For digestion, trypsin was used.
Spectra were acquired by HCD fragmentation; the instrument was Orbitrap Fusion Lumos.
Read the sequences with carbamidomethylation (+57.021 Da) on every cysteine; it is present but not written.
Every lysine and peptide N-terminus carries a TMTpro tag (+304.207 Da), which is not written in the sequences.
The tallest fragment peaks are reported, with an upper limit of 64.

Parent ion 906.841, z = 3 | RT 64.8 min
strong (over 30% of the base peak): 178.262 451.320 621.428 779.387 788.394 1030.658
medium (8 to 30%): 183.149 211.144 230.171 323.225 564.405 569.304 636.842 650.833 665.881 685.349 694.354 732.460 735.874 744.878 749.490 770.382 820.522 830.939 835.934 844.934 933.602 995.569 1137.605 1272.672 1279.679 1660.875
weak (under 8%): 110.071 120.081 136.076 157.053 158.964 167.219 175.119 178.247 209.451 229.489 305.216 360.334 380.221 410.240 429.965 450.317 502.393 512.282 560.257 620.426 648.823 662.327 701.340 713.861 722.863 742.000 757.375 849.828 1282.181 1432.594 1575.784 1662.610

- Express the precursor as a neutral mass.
  Result 2717.501 Da; calc: (m/z − 1.00728) × 3.

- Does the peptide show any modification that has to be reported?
  No, none to report.

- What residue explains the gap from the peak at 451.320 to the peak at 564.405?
  With a residue mass of 113.084, leucine or isoleucine (L/I) matches the gap of 113.085.

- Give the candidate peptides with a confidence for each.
  #1 RSTCTINYSTSLPLAQGIK, probability 0.99

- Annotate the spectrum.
  y1 +K	451.320
y2 +I	564.405
y3 +G	621.428
y4 +Q	749.490
y5 +A	820.522
y6 +L	933.602
y7 +P	1030.658
b6^2+	512.282
b7 +N	1137.605
b7^2+	569.304
b8^2+ +Y	650.833
b9^2+ +S	694.354
b10^2+ +T	744.878
b11 +S	1575.784
b11^2+	788.394
b12^2+ +L	844.934
y4-NH3	732.460
b9-H2O^2+	685.349
b10-H2O^2+	735.874
b11-H2O^2+	779.387
b12-H2O^2+	835.934
int. LP-CO	183.149
int. LP	211.144
int. PLAQ	410.240
imm(Y)	136.076
intact tag	305.216

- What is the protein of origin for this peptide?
  Alpha-aminoadipic semialdehyde dehydrogenase (Aldh7a1, Q9DBF1), residues 519 to 537.

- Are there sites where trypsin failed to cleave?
  1 skipped, after R1.